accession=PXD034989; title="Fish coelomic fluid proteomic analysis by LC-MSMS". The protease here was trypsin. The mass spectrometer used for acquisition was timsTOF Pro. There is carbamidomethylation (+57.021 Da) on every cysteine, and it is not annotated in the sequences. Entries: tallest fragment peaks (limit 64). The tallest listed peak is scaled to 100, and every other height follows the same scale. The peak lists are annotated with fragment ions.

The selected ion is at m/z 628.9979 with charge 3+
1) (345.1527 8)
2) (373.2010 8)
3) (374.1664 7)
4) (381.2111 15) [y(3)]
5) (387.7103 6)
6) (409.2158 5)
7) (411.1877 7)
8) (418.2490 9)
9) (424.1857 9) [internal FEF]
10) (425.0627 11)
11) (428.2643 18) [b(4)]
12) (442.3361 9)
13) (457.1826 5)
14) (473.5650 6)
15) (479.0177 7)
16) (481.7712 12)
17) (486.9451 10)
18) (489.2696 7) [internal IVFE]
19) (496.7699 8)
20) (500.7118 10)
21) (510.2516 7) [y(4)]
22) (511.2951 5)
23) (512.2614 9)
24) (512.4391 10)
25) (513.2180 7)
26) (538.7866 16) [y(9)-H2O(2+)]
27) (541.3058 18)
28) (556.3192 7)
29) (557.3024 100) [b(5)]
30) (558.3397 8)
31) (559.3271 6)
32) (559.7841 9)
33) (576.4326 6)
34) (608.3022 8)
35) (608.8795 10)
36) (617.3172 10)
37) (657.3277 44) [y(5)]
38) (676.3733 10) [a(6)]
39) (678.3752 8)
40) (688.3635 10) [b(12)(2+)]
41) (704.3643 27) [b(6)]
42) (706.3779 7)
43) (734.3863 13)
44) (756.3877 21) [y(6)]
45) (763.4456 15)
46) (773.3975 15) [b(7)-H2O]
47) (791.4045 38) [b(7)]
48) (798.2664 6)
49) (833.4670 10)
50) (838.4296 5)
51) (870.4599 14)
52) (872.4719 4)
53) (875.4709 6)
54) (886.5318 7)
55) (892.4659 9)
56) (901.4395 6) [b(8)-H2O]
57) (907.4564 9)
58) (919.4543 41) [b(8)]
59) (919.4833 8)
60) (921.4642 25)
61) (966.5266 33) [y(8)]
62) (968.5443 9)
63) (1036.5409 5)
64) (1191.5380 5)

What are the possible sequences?
1. RLSAEFSQPIVFEFSK	almost certain, 99%